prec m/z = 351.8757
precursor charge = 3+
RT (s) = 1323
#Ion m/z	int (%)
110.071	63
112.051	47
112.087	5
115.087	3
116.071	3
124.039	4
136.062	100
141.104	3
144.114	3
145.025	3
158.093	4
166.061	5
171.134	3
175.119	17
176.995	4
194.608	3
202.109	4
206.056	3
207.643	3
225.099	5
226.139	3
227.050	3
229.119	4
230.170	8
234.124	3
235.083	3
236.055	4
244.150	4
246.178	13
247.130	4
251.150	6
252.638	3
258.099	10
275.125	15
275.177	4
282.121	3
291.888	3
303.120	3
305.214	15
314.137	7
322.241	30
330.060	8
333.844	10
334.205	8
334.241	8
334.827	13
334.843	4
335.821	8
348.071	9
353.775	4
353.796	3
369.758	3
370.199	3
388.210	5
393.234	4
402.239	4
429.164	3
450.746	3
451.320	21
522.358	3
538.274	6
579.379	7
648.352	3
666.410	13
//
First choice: IHHSGAK[TMTpro] (confident)
PTMs: a TMTpro tag on K7
Formula: C40[13C]7H77N13[15N]2O12
Theoretical neutral mass: 1052.6052 Da
Precursor error: +0.1 ppm
Explained intensity: 26%
Bonds covered: 5 of 6
Species: Homo sapiens
Precursor neutral mass: 1052.605 Da
Assigned peaks: imm. H = 110.071, y(1) = 451.320, cleaved tag = 305.214, y(4) = 666.410, y(3) = 579.379, b(2) = 251.150, b(3) = 388.210, b(4)-H2O++ = 229.119, y(5)-H2O++ = 393.234, y(5)++ = 402.239, y(2) = 522.358, b(3)-H2O = 370.199, b(3)++ = 194.608, internal HSG = 282.121

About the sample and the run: In terms of species, the sample is from Homo sapiens. Digestion enzyme: trypsin. The measurements used Orbitrap Exploris 480 as the mass spectrometer and HCD for fragmentation.